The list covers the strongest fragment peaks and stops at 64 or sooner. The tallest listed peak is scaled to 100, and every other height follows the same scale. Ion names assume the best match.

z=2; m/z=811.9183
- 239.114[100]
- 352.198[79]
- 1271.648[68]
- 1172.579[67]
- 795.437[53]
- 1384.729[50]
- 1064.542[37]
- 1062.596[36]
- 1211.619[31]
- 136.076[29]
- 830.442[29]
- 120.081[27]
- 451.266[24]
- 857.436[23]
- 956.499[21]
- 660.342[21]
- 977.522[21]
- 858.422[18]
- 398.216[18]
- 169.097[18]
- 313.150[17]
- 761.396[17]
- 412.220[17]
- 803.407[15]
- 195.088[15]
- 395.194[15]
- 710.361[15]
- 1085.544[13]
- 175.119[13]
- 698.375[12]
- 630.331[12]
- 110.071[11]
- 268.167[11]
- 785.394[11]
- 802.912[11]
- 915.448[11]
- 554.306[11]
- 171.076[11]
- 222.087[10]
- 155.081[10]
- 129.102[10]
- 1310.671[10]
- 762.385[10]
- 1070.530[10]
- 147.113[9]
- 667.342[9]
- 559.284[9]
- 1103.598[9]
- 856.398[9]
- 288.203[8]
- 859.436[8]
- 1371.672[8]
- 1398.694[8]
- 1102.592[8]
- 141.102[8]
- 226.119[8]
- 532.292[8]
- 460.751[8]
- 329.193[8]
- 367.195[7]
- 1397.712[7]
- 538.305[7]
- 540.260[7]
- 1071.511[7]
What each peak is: 110.071 is Imm-H | 120.081 is Imm-F | 136.076 is Imm-Y | 175.119 is y1 | 239.114 is b2 | 352.198 is b3 | 451.266 is b4 | 538.305 is b5 | 540.260 is y4 | 667.342 is b6 | 710.361 is y6 | 761.396 is y13^2+ | 802.912 is prec-H2O^2+ | 803.407 is prec-NH3^2+ | 857.436 is y7 | 956.499 is y8 | 1085.544 is y9 | 1172.579 is y10 | 1271.648 is y11 | 1384.729 is y12
Shortlist: {"THLVSEVFGIAMYR": "99%"}
Backbone bonds with an ion: 10 of 13; From protein: Polyunsaturated fatty acid 5-lipoxygenase (Alox5, P12527); Stretches of unproven order: G9-I10, A11-Y13

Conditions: The sample was taken from Rattus norvegicus. Experimental condition: material: decellularized polycaprolactone fiber reinforced biotube. The protease used was trypsin. Acquired on Orbitrap Fusion with HCD.